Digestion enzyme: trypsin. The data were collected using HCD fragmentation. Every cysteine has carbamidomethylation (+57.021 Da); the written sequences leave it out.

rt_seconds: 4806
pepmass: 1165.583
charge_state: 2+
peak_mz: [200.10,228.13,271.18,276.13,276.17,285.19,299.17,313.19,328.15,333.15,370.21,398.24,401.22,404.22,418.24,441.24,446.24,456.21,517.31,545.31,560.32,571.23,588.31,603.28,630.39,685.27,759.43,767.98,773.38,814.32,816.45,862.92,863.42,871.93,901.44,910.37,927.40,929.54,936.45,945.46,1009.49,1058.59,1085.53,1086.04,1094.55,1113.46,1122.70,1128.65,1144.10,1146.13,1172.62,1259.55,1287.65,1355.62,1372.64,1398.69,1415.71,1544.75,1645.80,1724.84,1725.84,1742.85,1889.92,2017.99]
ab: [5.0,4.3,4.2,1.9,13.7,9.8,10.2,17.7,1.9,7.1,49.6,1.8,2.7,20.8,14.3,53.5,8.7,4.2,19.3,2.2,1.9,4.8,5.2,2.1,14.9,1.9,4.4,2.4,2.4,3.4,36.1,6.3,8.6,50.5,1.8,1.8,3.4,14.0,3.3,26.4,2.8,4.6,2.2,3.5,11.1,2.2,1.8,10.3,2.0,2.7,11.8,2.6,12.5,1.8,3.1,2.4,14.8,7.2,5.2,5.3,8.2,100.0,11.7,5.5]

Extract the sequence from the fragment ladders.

Taking the precursor at m/z 1165.583 with its charge of 2+, we get a neutral mass of 2329.151 Da.

y ions read from the C-terminal end; the starting point is water plus a proton (19.018):
y2 276.17: +257.15 = a gap that fits E + K, or R + T (order open)
y3 404.22: +128.05 = Q
y4 517.31: +113.09 = L/I
y5 630.39: +113.08 = L/I
y6 759.43: +129.04 = E
y7 816.45: +57.02 = G
y8 929.54: +113.09 = L/I
y9 1058.59: +129.05 = E
y10 1172.62: +114.03 = N
y11 1287.65: +115.03 = D
y12 1415.71: +128.06 = Q
y13 1544.75: +129.04 = E
y14 1645.80: +101.05 = T
y15 1742.85: +97.05 = P
y16 1889.92: +147.07 = F
y? 2017.99: +128.07 = a gap that fits Q, or A + G (order open)
Step from the last y ion to MH+: 312.17 = a gap (residues unknown)

Start at 1.007 (a proton) and follow the b series from the N-terminus:
b2 200.10: +199.09 = a gap that fits A + Q (order open)
b3 313.19: +113.09 = L/I
b4 370.21: +57.02 = G
b5 441.24: +71.03 = A
b6 588.31: +147.07 = F

Combined: [gap 199.09]LGAFPTEQDNELGELLQ[gap 257.15]. These steps give only the mass of each gap. I and L are not distinguished.

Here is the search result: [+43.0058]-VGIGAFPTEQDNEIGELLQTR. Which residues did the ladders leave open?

The gap of 199.09 is [+43.0058]-VG, calculated 199.096.
The gap of 257.15 is TR, calculated 257.149.
The peptide's calculated mass is 2329.155 Da.

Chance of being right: 99%
Annotated peaks: 200.10 = b2, 228.13 = int GIG, 276.13 = int GAF, 276.17 = y2, 285.19 = a3, 299.17 = int GIGA, 313.19 = b3, 328.15 = int PTE, 370.21 = b4, 404.22 = y3, 441.24 = b5, 456.21 = int PTEQ, 517.31 = y4, 560.32 = a6, 571.23 = int PTEQD, 588.31 = b6, 630.39 = y5, 685.27 = int PTEQDN, 759.43 = y6, 816.45 = y7, 862.92 = y15-H2O 2+, 863.42 = y15-NH3 2+, 871.93 = y15 2+, 929.54 = y8, 936.45 = y16-H2O 2+, 945.46 = y16 2+, 1009.49 = y18 2+, 1058.59 = y9, 1085.53 = y20-H2O 2+, 1086.04 = y20-NH3 2+, 1094.55 = y20 2+, 1172.62 = y10, 1287.65 = y11, 1398.69 = y12-NH3, 1415.71 = y12, 1544.75 = y13, 1645.80 = y14, 1724.84 = y15-H2O, 1725.84 = y15-NH3, 1742.85 = y15, 1889.92 = y16, 2017.99 = y18